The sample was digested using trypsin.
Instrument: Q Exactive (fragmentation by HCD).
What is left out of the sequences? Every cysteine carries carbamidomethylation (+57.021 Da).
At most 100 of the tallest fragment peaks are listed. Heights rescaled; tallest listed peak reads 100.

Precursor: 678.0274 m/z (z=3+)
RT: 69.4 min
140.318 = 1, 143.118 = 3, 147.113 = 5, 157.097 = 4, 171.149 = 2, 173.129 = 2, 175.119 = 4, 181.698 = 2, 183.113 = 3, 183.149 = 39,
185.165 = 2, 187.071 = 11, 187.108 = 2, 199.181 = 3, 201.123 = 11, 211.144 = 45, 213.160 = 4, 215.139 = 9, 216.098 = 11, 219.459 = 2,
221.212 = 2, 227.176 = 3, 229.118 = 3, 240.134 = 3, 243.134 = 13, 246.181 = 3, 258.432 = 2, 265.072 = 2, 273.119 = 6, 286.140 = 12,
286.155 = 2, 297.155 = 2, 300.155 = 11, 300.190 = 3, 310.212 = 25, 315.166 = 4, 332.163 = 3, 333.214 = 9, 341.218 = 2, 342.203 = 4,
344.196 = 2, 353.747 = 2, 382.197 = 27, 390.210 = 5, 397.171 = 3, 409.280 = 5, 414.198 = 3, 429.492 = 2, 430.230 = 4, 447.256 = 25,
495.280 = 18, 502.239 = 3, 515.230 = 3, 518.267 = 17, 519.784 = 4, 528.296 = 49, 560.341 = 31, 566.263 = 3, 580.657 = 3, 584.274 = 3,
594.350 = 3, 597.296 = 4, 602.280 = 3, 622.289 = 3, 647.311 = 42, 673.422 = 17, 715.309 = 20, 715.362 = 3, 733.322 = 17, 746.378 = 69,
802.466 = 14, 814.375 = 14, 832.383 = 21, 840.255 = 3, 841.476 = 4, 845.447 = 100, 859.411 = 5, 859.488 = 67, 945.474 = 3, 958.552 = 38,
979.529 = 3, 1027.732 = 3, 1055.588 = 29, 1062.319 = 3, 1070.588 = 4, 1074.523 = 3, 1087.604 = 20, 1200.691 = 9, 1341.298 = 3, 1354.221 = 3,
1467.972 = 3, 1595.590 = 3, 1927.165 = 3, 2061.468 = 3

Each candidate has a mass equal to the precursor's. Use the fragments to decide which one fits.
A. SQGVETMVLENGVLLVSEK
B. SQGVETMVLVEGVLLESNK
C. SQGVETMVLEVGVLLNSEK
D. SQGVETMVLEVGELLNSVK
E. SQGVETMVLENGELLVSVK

D, that is, SQGVETMVLEVGELLNSVK.

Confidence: secure, 99%
Marked peaks: 147.113 y1; 216.098 b2; 246.181 y2; 273.119 b3; 286.140 int GVE; 297.155 int LNS-H2O; 300.155 int GEL; 315.166 int LNS; 332.163 int TMV; 333.214 y3; 341.218 int LLN; 342.203 int VLE; 414.198 int QGVE; 430.230 y4-NH3; 447.256 y4; 560.341 y5; 584.274 b6-H2O; 602.280 b6; 673.422 y6; 715.309 b7-H2O; 733.322 b7; 802.466 y7; 814.375 b8-H2O; 832.383 b8; 841.476 y8-H2O; 859.488 y8; 945.474 b9; 958.552 y9; 1070.588 y10-NH3; 1074.523 b10; 1087.604 y10; 1200.691 y11